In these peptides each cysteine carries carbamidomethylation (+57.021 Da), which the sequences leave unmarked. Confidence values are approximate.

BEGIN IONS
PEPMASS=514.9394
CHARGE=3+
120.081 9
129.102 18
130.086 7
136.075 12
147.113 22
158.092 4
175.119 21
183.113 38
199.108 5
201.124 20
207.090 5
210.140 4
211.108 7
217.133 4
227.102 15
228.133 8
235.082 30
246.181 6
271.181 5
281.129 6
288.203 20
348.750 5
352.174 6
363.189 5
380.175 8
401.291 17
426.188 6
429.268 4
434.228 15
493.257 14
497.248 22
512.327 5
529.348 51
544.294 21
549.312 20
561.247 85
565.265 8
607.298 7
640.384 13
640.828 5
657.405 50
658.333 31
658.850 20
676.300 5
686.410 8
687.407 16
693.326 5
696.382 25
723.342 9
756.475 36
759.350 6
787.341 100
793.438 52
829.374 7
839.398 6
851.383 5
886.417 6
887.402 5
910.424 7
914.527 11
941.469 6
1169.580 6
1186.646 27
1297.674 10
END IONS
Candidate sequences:
  RAM(+15.99)ADPEVQQILR - 0.99
Precursor mass error: -1.3 ppm
Explained intensity: 52%
Cleavages seen: 9 of 12
Measured neutral mass: 1541.796 Da
Stretches of unproven order: R1-A2, M3-A4, P6-E7
Identified fragments:
158.092 y1-NH3
175.119 y1
199.108 PE-CO internal
227.102 PE internal
228.133 VQ internal
271.181 y2-NH3
281.129 b5^2
288.203 y2
401.291 y3
497.248 b5-CH4SO
512.327 y4-NH3
529.348 y4
549.312 y9^2
561.247 b5
640.384 y5-NH3
657.405 y5
658.333 y11^2
723.342 b7-CH4SO
756.475 y6
759.350 a7
787.341 b7
886.417 b8
1297.674 y11-H2O

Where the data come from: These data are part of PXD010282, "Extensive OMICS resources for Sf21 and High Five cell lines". The study's record names Spodoptera frugiperda and Trichoplusia ni. Proteins were proteolysed with trypsin. Fragments with a clear isotope pattern were recalculated as singly charged ions.